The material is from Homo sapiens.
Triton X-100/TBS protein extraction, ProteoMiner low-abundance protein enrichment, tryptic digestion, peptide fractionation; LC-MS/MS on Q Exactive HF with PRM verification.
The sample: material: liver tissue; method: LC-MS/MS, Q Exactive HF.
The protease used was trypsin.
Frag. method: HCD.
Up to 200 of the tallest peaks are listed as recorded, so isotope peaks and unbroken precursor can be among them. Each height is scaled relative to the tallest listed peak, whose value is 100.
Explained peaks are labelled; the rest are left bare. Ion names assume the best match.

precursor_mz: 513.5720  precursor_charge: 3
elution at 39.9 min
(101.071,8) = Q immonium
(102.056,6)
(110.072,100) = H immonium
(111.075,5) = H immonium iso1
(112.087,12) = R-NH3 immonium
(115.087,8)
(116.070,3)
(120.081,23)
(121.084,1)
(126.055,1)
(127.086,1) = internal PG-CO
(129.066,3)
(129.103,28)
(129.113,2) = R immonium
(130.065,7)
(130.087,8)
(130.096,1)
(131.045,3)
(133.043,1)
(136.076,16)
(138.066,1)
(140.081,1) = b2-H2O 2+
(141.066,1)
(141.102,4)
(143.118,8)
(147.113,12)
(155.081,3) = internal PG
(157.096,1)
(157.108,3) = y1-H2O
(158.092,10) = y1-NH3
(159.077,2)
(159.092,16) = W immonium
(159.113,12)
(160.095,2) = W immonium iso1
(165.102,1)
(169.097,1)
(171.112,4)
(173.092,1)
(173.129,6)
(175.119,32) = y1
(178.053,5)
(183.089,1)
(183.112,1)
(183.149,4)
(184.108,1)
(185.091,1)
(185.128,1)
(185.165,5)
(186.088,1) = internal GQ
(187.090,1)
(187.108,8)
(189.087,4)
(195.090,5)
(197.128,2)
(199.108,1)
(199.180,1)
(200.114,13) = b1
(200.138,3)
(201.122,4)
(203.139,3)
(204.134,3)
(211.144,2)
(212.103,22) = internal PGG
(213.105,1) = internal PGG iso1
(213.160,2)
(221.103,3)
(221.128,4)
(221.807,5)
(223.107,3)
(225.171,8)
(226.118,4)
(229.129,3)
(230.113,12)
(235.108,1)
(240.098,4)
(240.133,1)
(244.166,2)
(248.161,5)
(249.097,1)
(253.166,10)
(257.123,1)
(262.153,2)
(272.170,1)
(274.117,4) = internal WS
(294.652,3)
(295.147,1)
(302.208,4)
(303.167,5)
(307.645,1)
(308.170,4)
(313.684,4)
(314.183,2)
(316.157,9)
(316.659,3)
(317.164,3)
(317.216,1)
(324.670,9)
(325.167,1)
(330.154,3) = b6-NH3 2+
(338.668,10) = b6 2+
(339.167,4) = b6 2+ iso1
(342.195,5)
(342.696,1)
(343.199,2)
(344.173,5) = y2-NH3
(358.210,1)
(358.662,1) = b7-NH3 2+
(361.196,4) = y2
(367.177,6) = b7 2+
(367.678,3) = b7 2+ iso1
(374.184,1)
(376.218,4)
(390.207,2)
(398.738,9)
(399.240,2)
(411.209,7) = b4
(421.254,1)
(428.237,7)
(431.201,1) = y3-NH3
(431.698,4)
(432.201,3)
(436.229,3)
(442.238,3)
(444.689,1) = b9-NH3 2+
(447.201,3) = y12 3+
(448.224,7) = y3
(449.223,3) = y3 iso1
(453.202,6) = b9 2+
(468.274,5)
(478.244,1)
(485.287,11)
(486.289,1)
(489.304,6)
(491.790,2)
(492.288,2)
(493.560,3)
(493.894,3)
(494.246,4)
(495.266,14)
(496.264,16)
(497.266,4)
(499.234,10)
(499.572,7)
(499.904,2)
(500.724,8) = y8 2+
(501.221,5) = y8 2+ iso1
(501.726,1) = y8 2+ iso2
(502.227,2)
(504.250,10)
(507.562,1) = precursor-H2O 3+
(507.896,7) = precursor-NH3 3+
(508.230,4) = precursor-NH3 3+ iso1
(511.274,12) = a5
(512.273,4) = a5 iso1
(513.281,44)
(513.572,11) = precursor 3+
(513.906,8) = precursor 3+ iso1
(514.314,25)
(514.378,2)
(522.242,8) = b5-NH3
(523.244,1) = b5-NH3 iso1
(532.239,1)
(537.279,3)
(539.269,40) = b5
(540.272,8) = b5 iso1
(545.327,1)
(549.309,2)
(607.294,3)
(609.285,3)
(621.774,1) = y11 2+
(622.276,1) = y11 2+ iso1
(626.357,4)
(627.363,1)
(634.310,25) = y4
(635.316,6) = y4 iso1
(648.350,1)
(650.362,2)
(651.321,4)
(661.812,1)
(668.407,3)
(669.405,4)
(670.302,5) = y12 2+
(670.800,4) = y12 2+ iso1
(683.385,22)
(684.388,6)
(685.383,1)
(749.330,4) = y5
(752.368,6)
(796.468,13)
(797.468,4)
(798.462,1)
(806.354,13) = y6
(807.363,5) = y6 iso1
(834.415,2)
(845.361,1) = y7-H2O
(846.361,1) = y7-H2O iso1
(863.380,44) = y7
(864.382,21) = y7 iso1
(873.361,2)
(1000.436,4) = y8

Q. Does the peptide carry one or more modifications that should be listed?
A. Yes. Reportable: carbamylation on the N-terminus.

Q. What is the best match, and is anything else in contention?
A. (carb)-RPGGQHGGDWSWR
Confidence: 0.99